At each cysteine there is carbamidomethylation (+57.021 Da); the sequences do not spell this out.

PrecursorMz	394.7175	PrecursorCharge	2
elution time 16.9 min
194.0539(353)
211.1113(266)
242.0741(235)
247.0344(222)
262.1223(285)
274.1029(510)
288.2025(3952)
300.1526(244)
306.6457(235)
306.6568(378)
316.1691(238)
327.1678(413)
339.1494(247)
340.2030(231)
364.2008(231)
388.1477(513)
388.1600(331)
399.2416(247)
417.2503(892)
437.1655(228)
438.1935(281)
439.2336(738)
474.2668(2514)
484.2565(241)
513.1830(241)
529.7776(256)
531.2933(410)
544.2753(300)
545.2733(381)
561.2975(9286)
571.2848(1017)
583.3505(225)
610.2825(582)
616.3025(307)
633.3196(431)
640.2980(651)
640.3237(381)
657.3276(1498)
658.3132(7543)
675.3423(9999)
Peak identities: 288.2025 -> y2 +LR, 474.2668 -> y4 +GE, 561.2975 -> y5 +S, 675.3423 -> y6 +N, 544.2753 -> y5-17, 657.3276 -> y6-18, 658.3132 -> y6-17, 274.1029 -> internal SGE, 300.1526 -> internal GEL, 388.1477 -> internal NSGE
Likeliest peptide: LNSGELR, probability 99%
Matched intensity: 76% | Measured neutral mass: 787.420 Da | Order taken from the database: G4-E5, L6-R7

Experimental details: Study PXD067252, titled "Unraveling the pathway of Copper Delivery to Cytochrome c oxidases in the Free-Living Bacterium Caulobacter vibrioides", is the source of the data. The sample originates from Caulobacter vibrioides NA1000. Conditions of this sample: strain: NA1000; material: whole cells. Proteins were cut into peptides with trypsin. Instrument | timsTOF Pro.